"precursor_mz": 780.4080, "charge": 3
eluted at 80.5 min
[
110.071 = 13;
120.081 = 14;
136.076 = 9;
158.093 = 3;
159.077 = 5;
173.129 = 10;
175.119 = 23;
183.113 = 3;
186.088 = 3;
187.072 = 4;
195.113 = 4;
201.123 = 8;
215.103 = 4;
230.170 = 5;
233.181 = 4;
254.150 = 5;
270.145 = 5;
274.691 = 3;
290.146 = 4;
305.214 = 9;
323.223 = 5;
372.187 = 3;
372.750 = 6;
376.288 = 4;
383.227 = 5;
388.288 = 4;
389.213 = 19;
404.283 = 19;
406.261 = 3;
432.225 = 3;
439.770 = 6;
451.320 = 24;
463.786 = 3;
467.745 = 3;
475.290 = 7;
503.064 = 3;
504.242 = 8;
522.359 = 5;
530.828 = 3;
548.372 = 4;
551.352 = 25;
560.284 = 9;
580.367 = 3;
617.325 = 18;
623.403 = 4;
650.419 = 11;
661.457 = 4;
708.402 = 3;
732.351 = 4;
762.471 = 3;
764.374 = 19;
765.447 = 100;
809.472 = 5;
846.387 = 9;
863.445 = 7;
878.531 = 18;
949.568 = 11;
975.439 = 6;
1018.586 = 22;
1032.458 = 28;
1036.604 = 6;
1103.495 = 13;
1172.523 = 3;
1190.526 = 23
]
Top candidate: [+304.2071]-VFVDLASISAGENDIDVDR
Est. probability: 0.99
Modifications: a TMTpro tag on the N-terminus
Chemical formula: C95[13C]7H164N24[15N]2O36
Precursor mass error: +1.9 ppm
Intensity explained: 70%
Cleavages seen: 18 of 18
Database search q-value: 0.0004
Protein: E3 ubiquitin-protein ligase RNF213 (RNF213, Q63HN8)
Organism: Homo sapiens
Order not fixed by the main ion series: none
Annotation: 120.081 is immonium F; 158.093 is y1-NH3; 159.077 is int AS; 173.129 is int SI-CO; 175.119 is y1; 183.113 is int SI-H2O; 187.072 is int GE; 195.113 is y3++; 201.123 is int SI; 215.103 is int VD; 290.146 is y2; 305.214 is tag ion; 372.187 is y3-NH3; 376.288 is a1; 389.213 is y3; 404.283 is b1; 504.242 is y4; 551.352 is b2; 617.325 is y5; 650.419 is b3; 732.351 is y6; 765.447 is b4; 846.387 is y7; 878.531 is b5; 949.568 is b6; 975.439 is y8; 1018.586 is b7-H2O; 1032.458 is y9; 1036.604 is b7; 1103.495 is y10; 1172.523 is y11-H2O; 1190.526 is y11

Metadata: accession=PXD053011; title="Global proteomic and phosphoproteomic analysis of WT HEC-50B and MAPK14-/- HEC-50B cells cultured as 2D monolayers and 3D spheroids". The sample under study is from Homo sapiens. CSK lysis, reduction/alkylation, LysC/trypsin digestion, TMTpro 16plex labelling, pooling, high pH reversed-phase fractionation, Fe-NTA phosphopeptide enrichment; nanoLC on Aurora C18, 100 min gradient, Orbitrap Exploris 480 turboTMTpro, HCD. Sample conditions: strain: HEC-50B; material: cells; time: 12 days culture; extract: phosphopeptides (Fe-NTA enrichment); mixed conditions: wild type and MAPK14 knockout, 2D monolayer and 3D spheroid; fraction: 2. Digestion was done with trypsin. The mass spectrometer used was Orbitrap Exploris 480, with HCD as the fragmentation method.